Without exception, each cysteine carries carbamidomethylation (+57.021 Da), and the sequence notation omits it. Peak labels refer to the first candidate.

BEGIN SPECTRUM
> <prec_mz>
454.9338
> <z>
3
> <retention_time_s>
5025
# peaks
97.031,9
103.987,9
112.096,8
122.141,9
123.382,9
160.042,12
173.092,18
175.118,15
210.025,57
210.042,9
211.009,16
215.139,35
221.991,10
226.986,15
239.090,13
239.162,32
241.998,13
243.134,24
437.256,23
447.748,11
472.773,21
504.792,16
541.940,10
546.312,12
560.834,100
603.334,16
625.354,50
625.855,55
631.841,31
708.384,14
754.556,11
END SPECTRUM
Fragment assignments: y1 +R 175.118, y7++ 447.748, y9++ +LL 560.834, y10++ +E 625.354, b2 +LE 243.134, b9++ 546.312, a2 215.139, y10++ iso1 625.855
Hits: {"LELLESIRHPR": "high, 99%"}
Modifications: none
Calculated monoisotopic mass: 1361.7779 Da
Backbone bonds with an ion: 5 of 10
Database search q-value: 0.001
Precursor neutral mass: 1361.780 Da

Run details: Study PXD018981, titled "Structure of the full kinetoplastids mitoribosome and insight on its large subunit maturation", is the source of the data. Species listed for the study: Leishmania tarentolae and Trypanosoma cruzi cruzi. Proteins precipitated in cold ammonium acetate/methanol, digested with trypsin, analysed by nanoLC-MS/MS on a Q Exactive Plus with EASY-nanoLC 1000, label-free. The proteins underwent trypsin digestion.